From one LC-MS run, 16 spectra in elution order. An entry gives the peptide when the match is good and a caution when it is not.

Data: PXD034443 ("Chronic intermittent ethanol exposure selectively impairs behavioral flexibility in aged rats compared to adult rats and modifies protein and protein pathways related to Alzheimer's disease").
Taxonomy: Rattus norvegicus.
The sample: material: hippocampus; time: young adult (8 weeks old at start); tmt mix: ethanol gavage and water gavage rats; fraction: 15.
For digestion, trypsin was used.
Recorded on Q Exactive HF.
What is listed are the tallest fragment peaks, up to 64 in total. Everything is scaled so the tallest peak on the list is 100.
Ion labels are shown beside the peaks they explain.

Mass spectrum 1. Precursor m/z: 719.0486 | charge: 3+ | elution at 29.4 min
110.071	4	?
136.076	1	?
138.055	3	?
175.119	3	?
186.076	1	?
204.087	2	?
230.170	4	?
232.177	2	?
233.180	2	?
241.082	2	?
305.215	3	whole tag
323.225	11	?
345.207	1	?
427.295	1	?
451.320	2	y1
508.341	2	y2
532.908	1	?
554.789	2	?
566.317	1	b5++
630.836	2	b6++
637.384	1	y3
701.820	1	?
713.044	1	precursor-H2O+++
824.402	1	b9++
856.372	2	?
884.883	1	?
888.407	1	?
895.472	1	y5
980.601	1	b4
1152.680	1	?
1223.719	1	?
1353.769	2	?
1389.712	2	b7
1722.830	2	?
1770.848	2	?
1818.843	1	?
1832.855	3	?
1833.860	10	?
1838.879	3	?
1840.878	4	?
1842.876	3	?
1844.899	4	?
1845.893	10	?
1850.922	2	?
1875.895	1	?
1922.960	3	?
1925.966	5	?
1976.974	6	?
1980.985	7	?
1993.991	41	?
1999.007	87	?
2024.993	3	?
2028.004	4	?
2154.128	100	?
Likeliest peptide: [TMTpro]-GGK[TMTpro]EEEEEEGK[TMTpro], carrying a sodium ion in place of a proton (+21.982 Da) at an undetermined site
Match confidence: tentative, 40%
Lower-ranked matches: none

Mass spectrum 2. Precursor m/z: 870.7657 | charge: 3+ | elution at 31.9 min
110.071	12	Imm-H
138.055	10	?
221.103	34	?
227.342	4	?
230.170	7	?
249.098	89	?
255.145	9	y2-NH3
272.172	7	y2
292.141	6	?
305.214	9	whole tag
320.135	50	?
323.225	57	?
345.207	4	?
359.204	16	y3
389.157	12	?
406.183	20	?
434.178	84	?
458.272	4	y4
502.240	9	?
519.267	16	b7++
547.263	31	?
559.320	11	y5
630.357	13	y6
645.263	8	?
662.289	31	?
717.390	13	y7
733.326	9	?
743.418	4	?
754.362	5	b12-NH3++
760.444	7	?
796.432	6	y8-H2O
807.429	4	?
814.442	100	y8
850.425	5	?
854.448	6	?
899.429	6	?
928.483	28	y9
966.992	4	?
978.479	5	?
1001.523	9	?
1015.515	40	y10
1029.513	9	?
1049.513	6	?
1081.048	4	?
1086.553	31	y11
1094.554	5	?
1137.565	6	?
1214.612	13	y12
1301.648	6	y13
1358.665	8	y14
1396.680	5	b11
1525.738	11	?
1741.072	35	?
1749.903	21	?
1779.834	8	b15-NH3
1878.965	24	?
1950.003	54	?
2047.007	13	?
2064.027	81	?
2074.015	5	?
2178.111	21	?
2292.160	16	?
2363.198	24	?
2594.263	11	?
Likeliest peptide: [TMTpro]-EHANID[Dehydrated]AQSGSQASNPSATVSPR
Match confidence: tentative, 40%
Lower-ranked matches: [TMTpro]-E[Dehydrated]HANIDAQSGSQASNPSATVSPR [tentative, 40%]; [TMTpro]-EHANIDAQS[Dehydrated]GSQASNPSATVSPR [doubtful, 5%]
The doubt is over which residue is modified.
Protein: NAD-dependent protein deacetylase sirtuin-2 (Sirt2, Q5RJQ4) | Residues: 310-332

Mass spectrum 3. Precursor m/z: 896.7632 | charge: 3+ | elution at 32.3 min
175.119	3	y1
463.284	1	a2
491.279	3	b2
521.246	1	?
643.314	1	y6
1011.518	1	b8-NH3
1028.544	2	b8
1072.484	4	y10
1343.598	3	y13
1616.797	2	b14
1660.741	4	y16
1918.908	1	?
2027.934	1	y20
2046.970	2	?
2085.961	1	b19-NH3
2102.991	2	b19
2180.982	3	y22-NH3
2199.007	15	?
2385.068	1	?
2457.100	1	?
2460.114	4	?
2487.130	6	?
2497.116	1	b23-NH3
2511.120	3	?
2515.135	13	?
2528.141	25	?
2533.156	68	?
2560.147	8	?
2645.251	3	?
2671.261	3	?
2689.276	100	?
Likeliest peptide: [TMTpro]-GEP[Oxidation]GPGGRP[Oxidation]GFP[Oxidation]GTP[Oxidation]GMQGPQGER
Match confidence: doubtful, 15%
Lower-ranked matches: [TMTpro]-GEP[Oxidation]GPGGRP[Oxidation]GFP[Oxidation]GTPGM[Oxidation]QGPQGER [doubtful, 15%]
The doubt is over which residue is modified.

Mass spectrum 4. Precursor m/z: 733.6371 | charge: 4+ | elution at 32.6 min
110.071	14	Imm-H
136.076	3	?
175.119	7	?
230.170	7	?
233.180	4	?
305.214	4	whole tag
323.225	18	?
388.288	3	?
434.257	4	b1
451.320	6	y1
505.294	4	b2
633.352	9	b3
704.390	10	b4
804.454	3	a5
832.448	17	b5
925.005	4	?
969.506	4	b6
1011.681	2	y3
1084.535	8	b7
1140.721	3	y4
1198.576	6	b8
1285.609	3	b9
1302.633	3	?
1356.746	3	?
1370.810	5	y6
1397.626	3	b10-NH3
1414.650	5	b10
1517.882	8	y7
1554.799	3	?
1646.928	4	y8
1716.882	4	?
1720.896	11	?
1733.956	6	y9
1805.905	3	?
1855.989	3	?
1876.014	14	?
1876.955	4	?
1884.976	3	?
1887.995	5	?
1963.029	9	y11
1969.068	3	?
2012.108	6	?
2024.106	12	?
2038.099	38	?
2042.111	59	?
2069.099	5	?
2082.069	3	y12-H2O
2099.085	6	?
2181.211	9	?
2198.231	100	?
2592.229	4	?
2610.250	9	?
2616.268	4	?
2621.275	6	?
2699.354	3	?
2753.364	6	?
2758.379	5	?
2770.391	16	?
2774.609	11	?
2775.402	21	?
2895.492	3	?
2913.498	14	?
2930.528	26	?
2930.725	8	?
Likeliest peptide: [TMTpro]-EAQAQHN[Deamidated]NSEFTEEQK[TMTpro]K[TMTpro]
Match confidence: leaning, 80%
Lower-ranked matches: [TMTpro]-EAQAQHNN[Deamidated]SEFTEEQK[TMTpro]K[TMTpro] [doubtful, 20%]
The doubt is over which residue is modified.

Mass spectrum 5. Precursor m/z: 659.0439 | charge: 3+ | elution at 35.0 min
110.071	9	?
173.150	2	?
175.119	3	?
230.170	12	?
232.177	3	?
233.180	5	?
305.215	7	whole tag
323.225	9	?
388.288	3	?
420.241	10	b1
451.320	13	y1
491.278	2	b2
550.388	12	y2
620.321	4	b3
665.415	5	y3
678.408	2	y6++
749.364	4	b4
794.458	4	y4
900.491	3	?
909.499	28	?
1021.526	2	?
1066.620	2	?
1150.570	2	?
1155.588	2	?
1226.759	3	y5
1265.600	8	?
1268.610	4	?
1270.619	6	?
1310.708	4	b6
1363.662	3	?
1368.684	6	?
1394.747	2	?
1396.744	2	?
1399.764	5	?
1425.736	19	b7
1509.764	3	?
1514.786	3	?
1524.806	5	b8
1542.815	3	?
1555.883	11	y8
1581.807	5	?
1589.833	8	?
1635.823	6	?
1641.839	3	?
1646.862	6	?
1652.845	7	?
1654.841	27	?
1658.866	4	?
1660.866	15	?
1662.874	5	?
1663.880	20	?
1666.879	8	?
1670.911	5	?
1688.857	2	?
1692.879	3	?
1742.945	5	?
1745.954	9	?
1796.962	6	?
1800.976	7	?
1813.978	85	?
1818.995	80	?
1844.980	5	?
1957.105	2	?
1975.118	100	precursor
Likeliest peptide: [TMTpro]-DAEEK[TMTpro]EDVK[TMTpro]
Match confidence: fairly confident, 90%
Lower-ranked matches: none
Modifications: a TMTpro tag on the N-terminus, a TMTpro tag on K5 and a TMTpro tag on K9 | Intensity explained: 31% | Protein: ATP synthase peripheral stalk subunit d, mitochondrial (Atp5pd, P31399) | Residues: 91-99 | Cleavage: one end was not made by the enzyme | Order taken from the database: none

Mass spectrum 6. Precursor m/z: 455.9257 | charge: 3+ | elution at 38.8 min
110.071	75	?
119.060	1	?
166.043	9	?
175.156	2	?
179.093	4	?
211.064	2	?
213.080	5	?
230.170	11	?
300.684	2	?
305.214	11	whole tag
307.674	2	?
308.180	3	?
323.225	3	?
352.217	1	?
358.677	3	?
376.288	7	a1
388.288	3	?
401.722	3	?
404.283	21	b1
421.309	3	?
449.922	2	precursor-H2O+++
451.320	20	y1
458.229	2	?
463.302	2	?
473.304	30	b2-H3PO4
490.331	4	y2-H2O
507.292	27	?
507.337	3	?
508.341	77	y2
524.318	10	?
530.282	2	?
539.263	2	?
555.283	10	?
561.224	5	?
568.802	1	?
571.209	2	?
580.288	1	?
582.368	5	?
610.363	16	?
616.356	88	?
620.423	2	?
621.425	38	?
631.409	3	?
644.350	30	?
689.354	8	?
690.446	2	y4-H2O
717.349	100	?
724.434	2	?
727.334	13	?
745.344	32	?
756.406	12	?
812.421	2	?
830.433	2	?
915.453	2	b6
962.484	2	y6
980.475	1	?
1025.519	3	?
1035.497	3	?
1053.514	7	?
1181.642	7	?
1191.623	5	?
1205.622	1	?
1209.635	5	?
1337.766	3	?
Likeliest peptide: [TMTpro]-VS[Phospho]SLSGK[TMTpro]
Match confidence: tentative, 60%
Lower-ranked matches: none

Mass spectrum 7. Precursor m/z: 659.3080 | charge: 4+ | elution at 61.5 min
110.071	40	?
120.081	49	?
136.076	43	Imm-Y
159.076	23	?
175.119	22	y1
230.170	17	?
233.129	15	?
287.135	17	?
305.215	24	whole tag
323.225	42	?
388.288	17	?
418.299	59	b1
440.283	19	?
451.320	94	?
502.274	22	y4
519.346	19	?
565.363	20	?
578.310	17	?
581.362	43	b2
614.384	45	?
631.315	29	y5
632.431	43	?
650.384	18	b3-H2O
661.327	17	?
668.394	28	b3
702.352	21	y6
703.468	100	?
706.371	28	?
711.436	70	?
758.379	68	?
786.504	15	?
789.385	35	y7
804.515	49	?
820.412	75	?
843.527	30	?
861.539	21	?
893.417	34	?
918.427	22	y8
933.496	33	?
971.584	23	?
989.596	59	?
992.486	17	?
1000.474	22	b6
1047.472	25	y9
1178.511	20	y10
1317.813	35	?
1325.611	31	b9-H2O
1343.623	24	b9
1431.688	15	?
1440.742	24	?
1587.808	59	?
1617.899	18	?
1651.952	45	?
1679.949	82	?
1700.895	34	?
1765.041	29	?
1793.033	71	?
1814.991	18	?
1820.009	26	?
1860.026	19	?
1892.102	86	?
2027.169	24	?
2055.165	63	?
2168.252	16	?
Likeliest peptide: [TMTpro]-LYSC[Carbamidomethyl]GDQNTLMEESAEQAQR
Match confidence: confident, 99%
Lower-ranked matches: none
Modifications: a TMTpro tag on the N-terminus and carbamidomethylation on C4 | Intensity explained: 22% | Protein: Dynamin-1 (Dnm1, P21575) | Residues: 705-724 | Cleavage: one end was not made by the enzyme | Order taken from the database: C4-D6, Q7-T9, Q17-Q19

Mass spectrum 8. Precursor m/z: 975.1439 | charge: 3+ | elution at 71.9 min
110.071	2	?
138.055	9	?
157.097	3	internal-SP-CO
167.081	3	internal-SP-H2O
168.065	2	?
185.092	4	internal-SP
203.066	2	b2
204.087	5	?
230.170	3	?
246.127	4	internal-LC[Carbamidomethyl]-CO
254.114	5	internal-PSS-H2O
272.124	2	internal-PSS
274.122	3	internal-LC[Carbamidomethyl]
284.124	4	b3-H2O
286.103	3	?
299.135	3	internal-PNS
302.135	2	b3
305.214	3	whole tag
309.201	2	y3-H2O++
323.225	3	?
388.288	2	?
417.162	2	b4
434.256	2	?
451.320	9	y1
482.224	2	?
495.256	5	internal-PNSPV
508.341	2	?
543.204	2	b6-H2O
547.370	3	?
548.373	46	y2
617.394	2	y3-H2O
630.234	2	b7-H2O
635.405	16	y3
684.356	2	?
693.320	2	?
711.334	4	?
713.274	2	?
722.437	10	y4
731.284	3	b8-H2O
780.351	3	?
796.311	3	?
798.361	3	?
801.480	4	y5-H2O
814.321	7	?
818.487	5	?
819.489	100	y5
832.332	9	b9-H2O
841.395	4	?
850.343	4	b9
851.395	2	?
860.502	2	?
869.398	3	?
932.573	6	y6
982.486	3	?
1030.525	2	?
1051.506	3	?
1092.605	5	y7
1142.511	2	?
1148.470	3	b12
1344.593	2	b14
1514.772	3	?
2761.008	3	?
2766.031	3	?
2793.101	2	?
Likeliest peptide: DSVDSGSTTPNSPVSESALC[Carbamidomethyl]IPSSPK[TMTpro]
Match confidence: confident, 99%
Lower-ranked matches: none
Modifications: carbamidomethylation on C20 and a TMTpro tag on K26 | Intensity explained: 72% | Protein: Metabotropic glutamate receptor 5 (Grm5, P31424) | Residues: 1162-1187 | Order taken from the database: D1-S2, S5-T9, P10-S12, P13-V14, S15-L19

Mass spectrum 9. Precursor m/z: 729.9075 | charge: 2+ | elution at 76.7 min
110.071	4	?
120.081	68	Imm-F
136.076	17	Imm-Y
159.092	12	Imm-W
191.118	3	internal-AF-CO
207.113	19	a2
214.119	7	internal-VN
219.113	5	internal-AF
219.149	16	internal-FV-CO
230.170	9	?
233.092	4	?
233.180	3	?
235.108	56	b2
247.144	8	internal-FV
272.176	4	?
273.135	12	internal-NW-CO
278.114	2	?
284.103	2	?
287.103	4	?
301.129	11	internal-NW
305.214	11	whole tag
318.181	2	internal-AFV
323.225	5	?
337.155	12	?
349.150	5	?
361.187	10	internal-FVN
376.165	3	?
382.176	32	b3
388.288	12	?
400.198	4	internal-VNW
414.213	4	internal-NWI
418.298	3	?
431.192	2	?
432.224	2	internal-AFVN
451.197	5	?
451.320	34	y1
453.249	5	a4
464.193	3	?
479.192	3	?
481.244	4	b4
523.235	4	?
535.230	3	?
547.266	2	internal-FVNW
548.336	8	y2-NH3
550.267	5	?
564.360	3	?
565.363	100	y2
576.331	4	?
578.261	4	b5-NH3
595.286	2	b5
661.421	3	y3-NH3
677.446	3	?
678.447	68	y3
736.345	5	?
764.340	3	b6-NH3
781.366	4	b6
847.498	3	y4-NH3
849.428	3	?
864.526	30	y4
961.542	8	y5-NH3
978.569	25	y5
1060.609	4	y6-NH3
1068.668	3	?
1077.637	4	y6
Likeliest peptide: YAFVNWINK[TMTpro]
Match confidence: confident, 99%
Lower-ranked matches: none
Modifications: a TMTpro tag on K9 | Intensity explained: 84% | Order taken from the database: Y1-A2

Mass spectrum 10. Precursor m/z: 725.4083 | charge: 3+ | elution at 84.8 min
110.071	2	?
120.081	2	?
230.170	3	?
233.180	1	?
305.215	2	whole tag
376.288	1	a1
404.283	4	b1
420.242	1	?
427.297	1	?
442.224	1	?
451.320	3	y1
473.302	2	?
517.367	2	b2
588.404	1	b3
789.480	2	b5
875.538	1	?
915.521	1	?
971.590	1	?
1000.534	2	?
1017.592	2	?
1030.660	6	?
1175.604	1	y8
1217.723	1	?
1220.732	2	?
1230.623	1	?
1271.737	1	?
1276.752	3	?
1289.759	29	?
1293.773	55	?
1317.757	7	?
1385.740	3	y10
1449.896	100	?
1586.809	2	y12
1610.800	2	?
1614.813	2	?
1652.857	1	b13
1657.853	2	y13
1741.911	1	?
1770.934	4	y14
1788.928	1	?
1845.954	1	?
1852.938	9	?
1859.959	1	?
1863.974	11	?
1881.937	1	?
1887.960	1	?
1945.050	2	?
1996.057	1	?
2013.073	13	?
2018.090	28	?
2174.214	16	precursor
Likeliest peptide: [TMTpro]-VLASNPIMESIGNAK[TMTpro] and a sodium ion in place of a proton (+21.982 Da), position not fixed by the fragments
Match confidence: tentative, 40%
Lower-ranked matches: none

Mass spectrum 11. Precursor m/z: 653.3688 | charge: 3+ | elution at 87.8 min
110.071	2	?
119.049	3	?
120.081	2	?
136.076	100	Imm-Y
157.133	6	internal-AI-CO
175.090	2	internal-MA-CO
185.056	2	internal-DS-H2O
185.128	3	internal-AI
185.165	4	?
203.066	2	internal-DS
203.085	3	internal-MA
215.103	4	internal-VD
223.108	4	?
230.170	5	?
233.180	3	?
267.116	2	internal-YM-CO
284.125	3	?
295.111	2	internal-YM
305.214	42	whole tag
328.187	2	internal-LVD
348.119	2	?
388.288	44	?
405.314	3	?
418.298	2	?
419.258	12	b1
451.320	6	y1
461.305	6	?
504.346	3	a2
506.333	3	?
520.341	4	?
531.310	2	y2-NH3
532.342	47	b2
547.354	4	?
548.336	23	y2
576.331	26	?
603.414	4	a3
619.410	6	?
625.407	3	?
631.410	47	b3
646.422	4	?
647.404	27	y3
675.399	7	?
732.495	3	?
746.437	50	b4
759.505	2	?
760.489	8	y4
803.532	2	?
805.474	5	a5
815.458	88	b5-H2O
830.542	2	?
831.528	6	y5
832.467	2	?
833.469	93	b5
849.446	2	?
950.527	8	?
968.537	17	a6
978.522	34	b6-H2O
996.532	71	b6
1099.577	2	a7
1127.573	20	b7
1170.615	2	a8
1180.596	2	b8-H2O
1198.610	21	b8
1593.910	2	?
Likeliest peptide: [TMTpro]-NLVDSYMAIVN[Ammonia-loss]K[TMTpro]
Match confidence: leaning, 75%
Lower-ranked matches: none

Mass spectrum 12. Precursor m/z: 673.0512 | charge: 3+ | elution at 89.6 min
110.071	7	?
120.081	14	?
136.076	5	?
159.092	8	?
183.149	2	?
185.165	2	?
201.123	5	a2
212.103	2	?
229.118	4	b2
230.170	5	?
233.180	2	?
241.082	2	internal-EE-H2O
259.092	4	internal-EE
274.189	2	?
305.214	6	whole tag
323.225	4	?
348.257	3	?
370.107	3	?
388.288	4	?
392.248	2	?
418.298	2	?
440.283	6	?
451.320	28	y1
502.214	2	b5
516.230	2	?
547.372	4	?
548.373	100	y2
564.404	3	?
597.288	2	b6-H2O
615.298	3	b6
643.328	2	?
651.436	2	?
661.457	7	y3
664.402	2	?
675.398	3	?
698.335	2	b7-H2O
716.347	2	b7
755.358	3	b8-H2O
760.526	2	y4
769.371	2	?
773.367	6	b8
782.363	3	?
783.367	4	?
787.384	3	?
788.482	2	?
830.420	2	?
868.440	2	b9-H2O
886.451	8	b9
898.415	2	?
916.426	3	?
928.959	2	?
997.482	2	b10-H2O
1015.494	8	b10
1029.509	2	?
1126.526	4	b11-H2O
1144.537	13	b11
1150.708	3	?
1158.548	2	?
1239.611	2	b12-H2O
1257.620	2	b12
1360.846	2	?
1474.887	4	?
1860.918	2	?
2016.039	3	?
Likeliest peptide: VEGTDITGIEEIVIPK[TMTpro]
Match confidence: confident, 99%
Lower-ranked matches: none
Modifications: a TMTpro tag on K16 | Intensity explained: 63% | Protein: Small ribosomal subunit protein mS39 (Ptcd3, A0A8I6ANU2) | Residues: 71-86 | Order taken from the database: V1-E2, G3-D5

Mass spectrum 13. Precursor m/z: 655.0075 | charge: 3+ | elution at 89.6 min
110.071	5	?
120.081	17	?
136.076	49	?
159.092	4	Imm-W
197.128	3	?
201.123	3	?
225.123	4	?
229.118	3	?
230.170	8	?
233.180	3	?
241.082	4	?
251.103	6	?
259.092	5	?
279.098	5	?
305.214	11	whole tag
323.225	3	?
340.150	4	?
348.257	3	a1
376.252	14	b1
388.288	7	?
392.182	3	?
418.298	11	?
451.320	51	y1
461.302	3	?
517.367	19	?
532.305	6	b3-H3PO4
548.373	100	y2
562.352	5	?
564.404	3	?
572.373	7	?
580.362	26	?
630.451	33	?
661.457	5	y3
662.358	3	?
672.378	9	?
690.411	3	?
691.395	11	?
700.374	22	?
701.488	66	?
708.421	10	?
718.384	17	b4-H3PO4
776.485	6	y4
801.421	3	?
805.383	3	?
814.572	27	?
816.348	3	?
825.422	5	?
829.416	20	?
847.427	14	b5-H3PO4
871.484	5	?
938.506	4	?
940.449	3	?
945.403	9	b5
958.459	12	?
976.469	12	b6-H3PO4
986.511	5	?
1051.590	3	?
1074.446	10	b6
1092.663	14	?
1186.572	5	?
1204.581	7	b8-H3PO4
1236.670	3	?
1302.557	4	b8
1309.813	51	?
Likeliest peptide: [TMTpro]-ASS[Phospho]WEELDLPK[TMTpro]
Match confidence: tentative, 60%
Lower-ranked matches: [TMTpro]-AS[Phospho]SWEELDLPK[TMTpro] [doubtful, 35%]
The doubt is over which residue is modified.
Protein: Choline O-acetyltransferase (Chat, P32738) | Residues: 15-25

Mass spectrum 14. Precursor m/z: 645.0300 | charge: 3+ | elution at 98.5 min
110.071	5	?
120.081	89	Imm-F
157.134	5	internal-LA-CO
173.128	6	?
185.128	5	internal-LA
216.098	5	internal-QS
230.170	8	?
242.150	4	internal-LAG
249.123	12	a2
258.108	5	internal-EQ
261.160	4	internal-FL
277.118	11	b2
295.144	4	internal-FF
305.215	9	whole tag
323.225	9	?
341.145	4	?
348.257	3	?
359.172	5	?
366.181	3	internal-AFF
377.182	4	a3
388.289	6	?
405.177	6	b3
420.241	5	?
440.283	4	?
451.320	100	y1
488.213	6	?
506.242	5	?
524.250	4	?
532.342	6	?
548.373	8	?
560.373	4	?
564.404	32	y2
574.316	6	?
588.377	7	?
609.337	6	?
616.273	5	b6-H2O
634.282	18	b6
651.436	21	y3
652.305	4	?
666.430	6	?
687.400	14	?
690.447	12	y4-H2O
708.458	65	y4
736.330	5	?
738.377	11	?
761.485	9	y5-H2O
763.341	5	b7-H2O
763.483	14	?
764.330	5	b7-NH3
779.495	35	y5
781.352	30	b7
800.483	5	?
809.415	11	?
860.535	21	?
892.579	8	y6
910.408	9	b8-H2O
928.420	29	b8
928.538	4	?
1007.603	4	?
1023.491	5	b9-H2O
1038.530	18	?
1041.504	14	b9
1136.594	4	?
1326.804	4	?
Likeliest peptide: FEQSAAFFLLAGSLK[TMTpro]
Match confidence: confident, 99%
Lower-ranked matches: none
Modifications: a TMTpro tag on K15 | Intensity explained: 71% | Protein: Dmx-like 2 (Dmxl2, F1M3W5) | Residues: 1722-1736 | Order taken from the database: F1-E2, S4-A6

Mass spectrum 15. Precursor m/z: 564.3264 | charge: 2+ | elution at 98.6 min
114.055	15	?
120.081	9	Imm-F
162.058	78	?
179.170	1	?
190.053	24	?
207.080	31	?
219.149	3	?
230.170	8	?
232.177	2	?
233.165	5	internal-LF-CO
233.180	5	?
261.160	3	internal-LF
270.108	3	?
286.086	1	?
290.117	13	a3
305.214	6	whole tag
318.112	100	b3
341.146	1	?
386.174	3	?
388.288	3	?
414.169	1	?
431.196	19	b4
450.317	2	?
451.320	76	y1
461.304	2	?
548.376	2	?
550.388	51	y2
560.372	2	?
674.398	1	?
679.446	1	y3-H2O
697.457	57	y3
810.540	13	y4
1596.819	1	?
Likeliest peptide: GMELFVK[TMTpro]
Match confidence: fairly confident, 95%
Lower-ranked matches: none
Modifications: a TMTpro tag on K7 | Intensity explained: 65% | Order taken from the database: G1-E3

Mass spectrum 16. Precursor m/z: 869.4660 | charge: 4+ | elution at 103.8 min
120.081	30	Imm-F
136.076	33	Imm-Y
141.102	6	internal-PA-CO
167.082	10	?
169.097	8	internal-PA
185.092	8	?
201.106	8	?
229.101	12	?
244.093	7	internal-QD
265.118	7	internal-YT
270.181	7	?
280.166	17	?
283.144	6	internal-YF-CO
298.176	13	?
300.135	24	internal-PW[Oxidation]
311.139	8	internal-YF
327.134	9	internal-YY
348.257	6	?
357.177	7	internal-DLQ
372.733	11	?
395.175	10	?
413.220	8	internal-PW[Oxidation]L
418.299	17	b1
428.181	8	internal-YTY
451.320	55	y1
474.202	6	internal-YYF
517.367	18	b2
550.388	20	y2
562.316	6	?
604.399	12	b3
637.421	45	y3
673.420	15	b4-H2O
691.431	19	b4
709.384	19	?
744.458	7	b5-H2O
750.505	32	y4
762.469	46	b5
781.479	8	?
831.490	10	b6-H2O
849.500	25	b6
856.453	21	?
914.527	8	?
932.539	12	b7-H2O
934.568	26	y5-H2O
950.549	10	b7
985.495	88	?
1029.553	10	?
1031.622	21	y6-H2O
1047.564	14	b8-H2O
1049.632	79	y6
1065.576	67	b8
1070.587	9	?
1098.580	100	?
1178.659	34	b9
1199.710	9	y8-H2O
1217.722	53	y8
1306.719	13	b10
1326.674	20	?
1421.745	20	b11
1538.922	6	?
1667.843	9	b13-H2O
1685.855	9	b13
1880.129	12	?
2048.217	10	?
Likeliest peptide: [TMTpro]-IVSSASTDLQDYTYYFVPAPW[Oxidation]LSVK[TMTpro]
Match confidence: tentative, 60%
Lower-ranked matches: [TMTpro]-IVSSASTDLQDYTYYFVPAP[Oxidation]WLSVK[TMTpro] [doubtful, 10%]
The doubt is over which residue is modified.